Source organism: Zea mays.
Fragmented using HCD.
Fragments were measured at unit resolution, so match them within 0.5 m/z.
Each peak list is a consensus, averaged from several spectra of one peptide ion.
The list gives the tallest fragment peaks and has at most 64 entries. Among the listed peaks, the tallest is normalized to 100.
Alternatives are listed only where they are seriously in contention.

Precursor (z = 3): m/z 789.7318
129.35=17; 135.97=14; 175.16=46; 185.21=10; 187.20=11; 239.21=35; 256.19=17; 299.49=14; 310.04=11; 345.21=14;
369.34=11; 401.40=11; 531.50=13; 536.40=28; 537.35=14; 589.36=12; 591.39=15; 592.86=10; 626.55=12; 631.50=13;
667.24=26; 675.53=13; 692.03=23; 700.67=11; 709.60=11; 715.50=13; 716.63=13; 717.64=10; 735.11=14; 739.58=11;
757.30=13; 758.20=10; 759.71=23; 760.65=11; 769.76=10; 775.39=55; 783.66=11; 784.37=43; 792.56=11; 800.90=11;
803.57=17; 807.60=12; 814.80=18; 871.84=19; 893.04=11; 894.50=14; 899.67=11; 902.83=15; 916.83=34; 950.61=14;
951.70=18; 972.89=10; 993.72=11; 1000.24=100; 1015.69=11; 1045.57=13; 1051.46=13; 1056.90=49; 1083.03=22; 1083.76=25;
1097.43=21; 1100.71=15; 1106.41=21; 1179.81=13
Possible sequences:
1. VRLPC[+57.0215]LC[+57.0215]SGGAGATFQRPTYR (99%)
Assignments:
129.35=17 [?]; 135.97=14 [imm(Y)]; 175.16=46 [y1+]; 185.21=10 [b3++]; 187.20=11 [?]; 239.21=35 [b2-NH3+]; 256.19=17 [b2+]; 299.49=14 [?]; 310.04=11 [?]; 345.21=14 [?];
369.34=11 [b3+]; 401.40=11 [?]; 531.50=13 [?]; 536.40=28 [y4+]; 537.35=14 [?]; 589.36=12 [?]; 591.39=15 [?]; 592.86=10 [?]; 626.55=12 [b5+]; 631.50=13 [?];
667.24=26 [y18+++]; 675.53=13 [?]; 692.03=23 [?]; 700.67=11 [?]; 709.60=11 [?]; 715.50=13 [?]; 716.63=13 [?]; 717.64=10 [?]; 735.11=14 [y14++]; 739.58=11 [b6+];
757.30=13 [?]; 758.20=10 [?]; 759.71=23 [?]; 760.65=11 [?]; 769.76=10 [?]; 775.39=55 [?]; 783.66=11 [?]; 784.37=43 [?]; 792.56=11 [?]; 800.90=11 [?];
803.57=17 [?]; 807.60=12 [?]; 814.80=18 [y15++]; 871.84=19 [y16++]; 893.04=11 [?]; 894.50=14 [?]; 899.67=11 [b7+]; 902.83=15 [?]; 916.83=34 [b17++]; 950.61=14 [y7-NH3+];
951.70=18 [y17++]; 972.89=10 [?]; 993.72=11 [?]; 1000.24=100 [y18++]; 1015.69=11 [b19++]; 1045.57=13 [?]; 1051.46=13 [y8-NH3+]; 1056.90=49 [y19++]; 1083.03=22 [?]; 1083.76=25 [?];
1097.43=21 [b20++]; 1100.71=15 [b10+]; 1106.41=21 [?]; 1179.81=13 [?]